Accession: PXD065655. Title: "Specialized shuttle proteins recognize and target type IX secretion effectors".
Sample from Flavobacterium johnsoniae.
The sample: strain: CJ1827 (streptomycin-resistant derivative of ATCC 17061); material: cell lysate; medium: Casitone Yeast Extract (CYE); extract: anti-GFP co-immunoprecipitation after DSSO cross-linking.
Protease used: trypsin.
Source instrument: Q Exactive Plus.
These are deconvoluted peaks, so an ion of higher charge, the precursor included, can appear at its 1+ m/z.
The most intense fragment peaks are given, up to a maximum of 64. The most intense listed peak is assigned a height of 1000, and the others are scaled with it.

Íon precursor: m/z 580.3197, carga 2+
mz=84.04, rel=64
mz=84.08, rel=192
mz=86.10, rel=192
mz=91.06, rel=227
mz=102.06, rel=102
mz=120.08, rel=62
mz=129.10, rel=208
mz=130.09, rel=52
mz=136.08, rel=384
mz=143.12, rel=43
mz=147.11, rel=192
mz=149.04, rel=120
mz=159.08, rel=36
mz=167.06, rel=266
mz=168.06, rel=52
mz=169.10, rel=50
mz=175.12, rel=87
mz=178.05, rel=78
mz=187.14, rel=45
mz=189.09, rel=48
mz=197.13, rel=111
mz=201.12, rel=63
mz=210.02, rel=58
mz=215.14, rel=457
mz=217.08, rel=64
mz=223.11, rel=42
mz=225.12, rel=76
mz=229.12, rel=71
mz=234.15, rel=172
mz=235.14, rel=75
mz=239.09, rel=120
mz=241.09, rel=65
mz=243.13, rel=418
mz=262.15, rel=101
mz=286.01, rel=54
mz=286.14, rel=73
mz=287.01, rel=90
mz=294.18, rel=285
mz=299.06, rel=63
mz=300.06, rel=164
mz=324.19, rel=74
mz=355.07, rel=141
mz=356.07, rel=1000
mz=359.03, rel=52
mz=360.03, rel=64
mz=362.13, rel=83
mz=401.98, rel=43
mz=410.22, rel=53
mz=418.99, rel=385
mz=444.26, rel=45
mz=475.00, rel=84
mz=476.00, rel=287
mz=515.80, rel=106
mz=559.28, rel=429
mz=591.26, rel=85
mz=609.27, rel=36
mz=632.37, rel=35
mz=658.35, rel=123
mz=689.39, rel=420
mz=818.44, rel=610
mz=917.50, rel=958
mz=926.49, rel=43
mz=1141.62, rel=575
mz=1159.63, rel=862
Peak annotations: 147.11 is y_1 | 234.15 is y_2 | 632.37 is y_5 | 689.39 is y_6 | 818.44 is y_7 | 917.50 is y_8 | 515.80 is y_9^2 | 243.13 is b_2 | 926.49 is b_8 | 129.10 is y_1-18 | 130.09 is y_1-17 | 225.12 is b_2-18 | 324.19 is b_3-18 | 102.06 is a_1 | 215.14 is a_2 | 1159.63 is prec | 286.14 is internal VEG | 84.04 is imm(E-18) | 84.08 is imm(K-17) | 86.10 is imm(L/I)
Candidate sequences: {"ELVEGLRESK": 0.99}
PTMs: none
Elemental formula: C49H86N14O18
Monoisotopic mass: 1158.6245 Da
Precursor mass error: +0.3 ppm
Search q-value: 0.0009
Measured neutral mass: 1158.625 Da
Residues the ladder does not order: L6-E8